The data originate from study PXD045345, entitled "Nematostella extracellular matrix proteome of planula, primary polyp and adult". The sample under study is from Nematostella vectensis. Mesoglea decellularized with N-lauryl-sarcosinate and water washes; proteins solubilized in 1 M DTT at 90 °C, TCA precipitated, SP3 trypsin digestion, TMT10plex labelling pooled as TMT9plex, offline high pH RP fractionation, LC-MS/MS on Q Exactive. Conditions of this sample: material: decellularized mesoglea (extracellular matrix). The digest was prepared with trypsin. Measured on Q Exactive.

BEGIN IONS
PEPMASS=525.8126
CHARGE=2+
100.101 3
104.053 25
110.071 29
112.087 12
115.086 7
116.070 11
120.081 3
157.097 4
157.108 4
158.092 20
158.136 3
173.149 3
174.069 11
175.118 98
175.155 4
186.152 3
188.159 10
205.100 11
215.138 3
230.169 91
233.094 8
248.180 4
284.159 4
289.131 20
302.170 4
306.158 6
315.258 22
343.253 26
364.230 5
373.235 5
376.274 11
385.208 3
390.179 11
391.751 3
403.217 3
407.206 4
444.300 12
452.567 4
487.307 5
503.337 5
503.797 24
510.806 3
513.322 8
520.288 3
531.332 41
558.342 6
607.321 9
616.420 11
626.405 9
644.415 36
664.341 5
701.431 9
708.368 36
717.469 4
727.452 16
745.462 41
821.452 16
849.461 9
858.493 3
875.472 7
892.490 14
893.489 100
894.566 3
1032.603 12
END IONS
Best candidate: (+229.16)-ITSITMR
Confidence: 99%
Monoisotopic mass: 1049.6106 Da; Explained intensity: 64%; Bond coverage: 6 of 6; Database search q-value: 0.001; Protein's organism: Nematostella vectensis
Ion assignments: 104.05 -> M immonium, 112.09 -> R-NH3 immonium, 157.11 -> y1-H2O, 158.09 -> y1-NH3, 175.12 -> y1, 205.10 -> internal TM-CO, 215.14 -> internal IT, 230.17 -> intact tag, 233.09 -> internal TM, 284.16 -> internal TSI-H2O, 289.13 -> y2-NH3, 302.17 -> internal TSI, 306.16 -> y2, 315.26 -> a1, 343.25 -> b1, 390.18 -> y3-NH3, 403.22 -> internal TSIT, 407.21 -> y3, 444.30 -> b2, 503.34 -> a3, 513.32 -> b3-H2O, 520.29 -> y4, 531.33 -> b3, 607.32 -> y5, 616.42 -> a4, 626.41 -> b4-H2O, 644.42 -> b4, 708.37 -> y6, 717.47 -> a5, 727.45 -> b5-H2O, 745.46 -> b5, 858.49 -> b6-H2O